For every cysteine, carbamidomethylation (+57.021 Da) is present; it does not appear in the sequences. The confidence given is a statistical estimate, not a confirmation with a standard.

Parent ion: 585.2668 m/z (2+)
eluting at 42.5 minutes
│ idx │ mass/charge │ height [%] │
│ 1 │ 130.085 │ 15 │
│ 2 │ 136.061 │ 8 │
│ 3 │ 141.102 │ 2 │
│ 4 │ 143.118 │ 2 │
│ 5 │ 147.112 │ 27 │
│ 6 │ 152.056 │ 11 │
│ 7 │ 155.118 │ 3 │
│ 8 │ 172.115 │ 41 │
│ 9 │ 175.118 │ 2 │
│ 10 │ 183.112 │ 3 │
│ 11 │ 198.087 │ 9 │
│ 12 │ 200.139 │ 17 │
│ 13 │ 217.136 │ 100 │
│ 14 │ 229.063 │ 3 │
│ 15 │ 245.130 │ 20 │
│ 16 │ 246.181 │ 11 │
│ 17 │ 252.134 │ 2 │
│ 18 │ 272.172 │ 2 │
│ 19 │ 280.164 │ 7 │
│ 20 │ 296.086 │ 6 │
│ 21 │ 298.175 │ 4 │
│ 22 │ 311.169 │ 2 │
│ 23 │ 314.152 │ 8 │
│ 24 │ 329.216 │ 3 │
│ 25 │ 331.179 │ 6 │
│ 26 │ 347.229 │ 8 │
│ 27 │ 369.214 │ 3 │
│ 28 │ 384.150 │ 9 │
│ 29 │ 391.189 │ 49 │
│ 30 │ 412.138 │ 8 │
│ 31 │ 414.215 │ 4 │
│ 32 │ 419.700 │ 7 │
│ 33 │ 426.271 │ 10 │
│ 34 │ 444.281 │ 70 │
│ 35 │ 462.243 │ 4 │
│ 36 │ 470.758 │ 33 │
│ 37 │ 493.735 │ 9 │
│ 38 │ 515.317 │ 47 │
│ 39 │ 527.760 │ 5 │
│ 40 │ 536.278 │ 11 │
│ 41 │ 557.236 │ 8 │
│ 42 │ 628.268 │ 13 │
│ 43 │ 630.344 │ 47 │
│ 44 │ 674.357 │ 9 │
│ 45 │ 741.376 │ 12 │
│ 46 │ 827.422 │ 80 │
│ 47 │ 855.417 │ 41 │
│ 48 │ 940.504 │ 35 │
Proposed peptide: MLS[Phospho]QDAPTVK
Posterior probability: 0.99
Formula: C46H81N12O19PS; Calculated mass: 1168.5199 Da; Precursor mass error: -0.8 ppm; Intensity explained: 69%; Cleavages seen: 7 of 9; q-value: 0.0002; Species: Homo sapiens; Order not fixed by the main ion series: M1-L2, S3-Q4
Annotation:
- a2, 217.136
- y8-H3PO4, 827.422
- y4, 444.281
- y6, 630.344
- y5, 515.317
- y9-H3PO4, 940.504
- y9-H3PO4++, 470.758
- y1, 147.112
- b2, 245.130
- y1-NH3, 130.085
- b6-H3PO4, 628.268
- y7-NH3, 741.376
- precursor-H3PO4++, 536.278
- y2, 246.181
- y4-H2O, 426.271
- b5-H3PO4, 557.236
- b3-H3PO4, 314.152
- y3, 347.229
- internal PTV-H2O, 280.164
- y8-H3PO4++, 414.215
- internal PTV, 298.175
- internal APTV, 369.214
- y3-H2O, 329.216

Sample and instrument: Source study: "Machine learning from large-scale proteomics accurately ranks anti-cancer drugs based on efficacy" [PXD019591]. The specimen is from Homo sapiens. Urea lysis, trypsin digestion, Oasis HLB desalting, TiO2 phosphopeptide enrichment; LC-MS/MS on Dionex UltiMate 3000 with Q Exactive Plus, 60 min gradient, data-dependent HCD acquisition. The sample: material: cancer cell line. Digestion enzyme: trypsin. Note that the instrument was Q Exactive Plus.